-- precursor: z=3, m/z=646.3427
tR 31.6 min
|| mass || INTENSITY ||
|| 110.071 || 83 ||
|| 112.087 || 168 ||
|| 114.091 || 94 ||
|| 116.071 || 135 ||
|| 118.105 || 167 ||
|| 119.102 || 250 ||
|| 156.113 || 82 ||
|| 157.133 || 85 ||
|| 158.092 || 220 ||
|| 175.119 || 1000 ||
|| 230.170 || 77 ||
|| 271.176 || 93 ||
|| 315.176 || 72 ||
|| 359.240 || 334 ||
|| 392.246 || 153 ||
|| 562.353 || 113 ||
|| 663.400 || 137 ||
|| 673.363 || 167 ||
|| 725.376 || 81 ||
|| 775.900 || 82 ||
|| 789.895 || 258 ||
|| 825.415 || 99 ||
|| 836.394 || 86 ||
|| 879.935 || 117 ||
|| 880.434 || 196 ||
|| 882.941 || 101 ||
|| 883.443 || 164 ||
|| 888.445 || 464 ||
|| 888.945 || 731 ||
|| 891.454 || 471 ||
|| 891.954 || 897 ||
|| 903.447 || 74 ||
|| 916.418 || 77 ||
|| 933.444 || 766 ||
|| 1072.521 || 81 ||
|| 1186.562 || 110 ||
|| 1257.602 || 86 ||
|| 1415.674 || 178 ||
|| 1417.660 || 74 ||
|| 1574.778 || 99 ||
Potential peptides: {"[+304.2071]-SIGTANRPM[+31.9898]GAGEALR": "strong"}
Modified residues: a TMTpro tag on the N-terminus and dioxidation on M9
Calculated monoisotopic mass: 1936.0121 Da
Mass error: -3.0 ppm
Observed mass: 1936.006 Da
Order not shown by the fragments: I2-G3, A5-R7, G10-G12
Explained peaks:
175.119,y1
933.444,y9
359.240,y3
789.895,b13²⁺
158.092,y1-NH3
1415.674,y14-NH3
112.087,imm. R-NH3
673.363,y7
392.246,b1
663.400,b4
562.353,b3
1186.562,y11-NH3
825.415,b14²⁺
271.176,y2-NH3
1257.602,y12-NH3
836.394,y8
1072.521,y10-NH3
725.376,b12²⁺
916.418,y9-NH3

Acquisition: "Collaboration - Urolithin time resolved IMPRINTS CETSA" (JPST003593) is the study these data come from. The origin of the sample is Homo sapiens. The proteins were cleaved with trypsin. Run on Q Exactive, fragmented with HCD.